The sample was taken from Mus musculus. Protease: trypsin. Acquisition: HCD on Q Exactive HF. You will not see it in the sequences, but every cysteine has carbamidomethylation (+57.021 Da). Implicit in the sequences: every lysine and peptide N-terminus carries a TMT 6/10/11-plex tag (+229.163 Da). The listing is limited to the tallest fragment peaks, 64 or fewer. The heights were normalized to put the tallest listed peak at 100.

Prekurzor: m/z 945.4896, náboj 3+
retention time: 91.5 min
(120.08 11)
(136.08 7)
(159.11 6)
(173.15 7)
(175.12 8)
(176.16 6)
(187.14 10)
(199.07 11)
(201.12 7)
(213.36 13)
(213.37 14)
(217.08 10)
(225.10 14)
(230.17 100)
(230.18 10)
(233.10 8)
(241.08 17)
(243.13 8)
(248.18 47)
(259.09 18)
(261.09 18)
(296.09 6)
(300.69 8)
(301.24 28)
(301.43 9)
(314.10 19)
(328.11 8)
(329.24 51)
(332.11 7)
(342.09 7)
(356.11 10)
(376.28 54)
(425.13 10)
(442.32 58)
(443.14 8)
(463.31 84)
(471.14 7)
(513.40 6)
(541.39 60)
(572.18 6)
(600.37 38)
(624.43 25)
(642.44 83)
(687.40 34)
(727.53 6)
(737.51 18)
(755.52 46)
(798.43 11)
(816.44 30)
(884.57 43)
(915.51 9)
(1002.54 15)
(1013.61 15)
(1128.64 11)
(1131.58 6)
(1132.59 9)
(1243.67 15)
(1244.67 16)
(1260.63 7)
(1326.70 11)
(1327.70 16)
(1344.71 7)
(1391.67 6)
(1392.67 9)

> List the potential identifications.
VLVTIEEDDTVMEESVESHSK (confidence 0.99)

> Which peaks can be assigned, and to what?
ion	m/z
y1+	376.28
y2+	463.31
y3+	600.37
y3++	300.69
y4+	687.40
y5+	816.44
y6+	915.51
y7+	1002.54
y8+	1131.58
y9+	1260.63
y10+	1391.67
b1+	329.24
b2+	442.32
b3+	541.39
b4+	642.44
b5+	755.52
b6+	884.57
b7+	1013.61
b8+	1128.64
b9+	1243.67
b10+	1344.71
y5-H2O+	798.43
b4-H2O+	624.43
b5-H2O+	737.51
b10-H2O+	1326.70
a1+	301.24
a3+	513.40
a5+	727.53
DT-H2O internal	199.07
VT internal	201.12
DT internal	217.08
SH internal	225.10
ME-CO internal	233.10
EE-H2O internal	241.08
IE internal	243.13
EE internal	259.09
ME internal	261.09
DDT-H2O internal	314.10
DDT internal	332.11
whole tag	230.17
y8+ 13C	1132.59
b9+ 13C	1244.67
b10-H2O+ 13C	1327.70
y10+ 13C	1392.67

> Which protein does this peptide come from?
N-acetylneuraminate-9-phosphate synthase (Nans, Q99J77), residues 335 to 355.

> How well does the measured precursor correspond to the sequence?
The calculated m/z is 945.4842, so the error is +5.7 ppm.